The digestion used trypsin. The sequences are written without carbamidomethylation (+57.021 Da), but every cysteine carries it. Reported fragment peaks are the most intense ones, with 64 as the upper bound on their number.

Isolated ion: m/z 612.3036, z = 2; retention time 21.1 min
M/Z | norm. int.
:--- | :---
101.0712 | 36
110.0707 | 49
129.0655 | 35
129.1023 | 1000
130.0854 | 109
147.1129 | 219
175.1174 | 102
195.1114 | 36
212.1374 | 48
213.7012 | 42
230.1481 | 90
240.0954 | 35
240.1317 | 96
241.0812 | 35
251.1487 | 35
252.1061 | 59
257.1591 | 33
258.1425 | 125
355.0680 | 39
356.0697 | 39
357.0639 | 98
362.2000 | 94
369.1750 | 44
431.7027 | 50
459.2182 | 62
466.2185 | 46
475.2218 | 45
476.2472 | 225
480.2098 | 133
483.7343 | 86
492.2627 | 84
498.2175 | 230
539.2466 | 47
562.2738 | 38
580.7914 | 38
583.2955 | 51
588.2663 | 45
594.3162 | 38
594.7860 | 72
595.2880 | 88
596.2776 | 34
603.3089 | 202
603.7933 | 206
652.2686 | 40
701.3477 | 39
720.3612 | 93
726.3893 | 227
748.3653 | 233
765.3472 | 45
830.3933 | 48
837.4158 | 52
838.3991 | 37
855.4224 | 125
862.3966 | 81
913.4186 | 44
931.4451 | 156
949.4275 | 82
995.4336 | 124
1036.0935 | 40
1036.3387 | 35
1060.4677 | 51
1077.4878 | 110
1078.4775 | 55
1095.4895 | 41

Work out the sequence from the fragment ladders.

Precursor neutral mass is 1222.593 Da (m/z 612.3036, charge state 2+).

y ladder, starting at 19.018 for water plus a proton, read from the C-terminus:
y1 147.1129: +128.0951 = K
y3 362.2000: +215.0871 = a mass that would fit N + T, or Q + S
y4 476.2472: +114.0472 = N
y6 726.3893: +250.1421 = a mass that would fit H + L/I
y7 855.4224: +129.0331 = E
Last y ion to MH+: 368.18 = unidentified residues

Stepping through the b ions from the N-terminus, beginning from a proton (1.007):
b ion 241.0812: +240.0739 = unidentified residues
b ion 369.1750: +128.0938 = K
b ion 498.2175: +129.0425 = E
b ion 748.3653: +250.1478 = a mass that would fit H + L/I
b ion 862.3966: +114.0313 = N
b ion 949.4275: +87.0309 = S
b ion 1077.4878: +128.0603 = Q
End of the b ladder to MH+ - H2O: 128.10 = K

These singly charged ions give only part of the sequence: [240.0739 Da]KE[250.1478 Da]NSQK.

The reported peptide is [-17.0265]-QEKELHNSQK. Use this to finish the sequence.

- [-17.0265]-QE: calculated 240.075, observed 240.0739
- LH: calculated 250.143, observed 250.1478
Peptide mass: 1222.594 Da (calculated).

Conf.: 0.99
Peak annotations: 101.0712 imm. Q; 110.0707 imm. H; 129.1023 y(1)-H2O; 130.0854 y(1)-NH3; 147.1129 y(1); 241.0812 b(2); 251.1487 LH internal; 252.1061 HN internal; 257.1591 y(2)-H2O; 258.1425 y(2)-NH3; 362.2000 y(3); 369.1750 b(3); 431.7027 b(7)²⁺; 459.2182 y(4)-NH3; 466.2185 b(8)-H2O²⁺; 475.2218 b(8)²⁺; 476.2472 y(4); 480.2098 b(4)-H2O; 492.2627 y(8)²⁺; 498.2175 b(4); 539.2466 b(9)²⁺; 595.2880 y(5)-H2O; 596.2776 y(5)-NH3; 603.3089 prec-H2O²⁺; 603.7933 prec-NH3²⁺; 720.3612 a(6); 726.3893 y(6); 748.3653 b(6); 837.4158 y(7)-H2O; 838.3991 y(7)-NH3; 855.4224 y(7); 862.3966 b(7); 949.4275 b(8); 1060.4677 b(9)-NH3; 1077.4878 b(9)